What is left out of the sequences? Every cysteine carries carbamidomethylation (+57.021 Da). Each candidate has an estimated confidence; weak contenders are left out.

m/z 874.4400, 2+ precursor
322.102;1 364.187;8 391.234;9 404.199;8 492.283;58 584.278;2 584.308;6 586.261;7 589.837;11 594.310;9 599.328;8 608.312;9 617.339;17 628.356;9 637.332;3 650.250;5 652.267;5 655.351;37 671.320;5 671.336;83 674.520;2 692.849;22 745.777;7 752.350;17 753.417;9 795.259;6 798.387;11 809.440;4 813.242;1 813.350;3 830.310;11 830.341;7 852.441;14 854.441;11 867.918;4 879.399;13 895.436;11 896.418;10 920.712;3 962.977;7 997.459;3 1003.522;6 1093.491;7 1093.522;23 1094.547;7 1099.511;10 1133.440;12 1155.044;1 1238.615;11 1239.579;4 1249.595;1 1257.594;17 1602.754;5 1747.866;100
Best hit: TYVKYPTPCQTYVK (prob. 0.90)
Modifications: only the fixed ones
Formula: C81H122N18O23S
Monoisotopic mass: 1746.8651 Da
Precursor error: +0.2 ppm
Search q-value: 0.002
Stretches of unproven order: T1-V3, P6-T7, C9-K14
Labelled peaks:
b3	364.19
y3-H2O	391.23
b4	492.28
b5-H2O	637.33
b5	655.35
y11²⁺	692.85
y6	798.39
y7	895.44
b9-NH3	1093.49
y9	1093.52
y10-NH3	1239.58
precursor	1747.87

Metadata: The proteins were cleaved with trypsin. Acquired on Q Exactive.